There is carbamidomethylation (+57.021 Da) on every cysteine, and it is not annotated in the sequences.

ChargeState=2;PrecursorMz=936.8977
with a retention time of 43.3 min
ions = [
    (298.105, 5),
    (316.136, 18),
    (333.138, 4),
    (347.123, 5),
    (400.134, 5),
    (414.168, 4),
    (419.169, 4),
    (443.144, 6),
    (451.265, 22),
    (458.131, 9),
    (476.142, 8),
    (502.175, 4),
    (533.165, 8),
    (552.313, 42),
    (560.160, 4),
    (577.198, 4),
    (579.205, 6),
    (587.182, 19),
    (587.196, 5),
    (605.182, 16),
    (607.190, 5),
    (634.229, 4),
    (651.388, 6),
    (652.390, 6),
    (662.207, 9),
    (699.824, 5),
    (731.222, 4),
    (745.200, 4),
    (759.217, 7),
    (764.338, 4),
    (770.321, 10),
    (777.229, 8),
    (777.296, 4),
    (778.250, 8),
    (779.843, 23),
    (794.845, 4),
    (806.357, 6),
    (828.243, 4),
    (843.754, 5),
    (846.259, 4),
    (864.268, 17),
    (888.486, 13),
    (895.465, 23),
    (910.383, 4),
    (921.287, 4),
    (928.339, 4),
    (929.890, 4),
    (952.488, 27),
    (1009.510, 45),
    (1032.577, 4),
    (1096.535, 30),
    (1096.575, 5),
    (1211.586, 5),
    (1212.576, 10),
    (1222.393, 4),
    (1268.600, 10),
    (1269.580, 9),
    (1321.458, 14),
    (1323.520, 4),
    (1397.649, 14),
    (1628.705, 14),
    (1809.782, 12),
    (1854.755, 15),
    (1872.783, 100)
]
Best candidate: EDACEGDSGGPM[Oxidation]VTLYR (confidence 99%)
Mods: oxidation on M12 | Elemental formula: C75H117N21O31S2 | Theoretical neutral mass: 1871.7666 Da | Mass error: +7.6 ppm | Share of listed intensity explained: 54% | Measured neutral mass: 1871.781 Da
Annotation: y3 at 451.265 | y4 at 552.313 | y5 at 651.388 | y7 at 895.465 | y8 at 952.488 | y9 at 1009.510 | y10 at 1096.535 | y11 at 1211.586 | y12 at 1268.600 | y13 at 1397.649 | y15 at 1628.705 | b4 at 476.142 | b5 at 605.182 | b6 at 662.207 | b7 at 777.229 | b8 at 864.268 | b9 at 921.287 | b12 at 1222.393 | b13 at 1321.458 | y8-64 at 888.486 | y14-18^2+ at 770.321 | y15-17^2+ at 806.357 | b3-18 at 298.105 | b4-18 at 458.131 | b5-18 at 587.182 | b7-18 at 759.217 | b8-18 at 846.259

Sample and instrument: Peptides were produced with trypsin as the protease. The instrument was timsTOF Pro.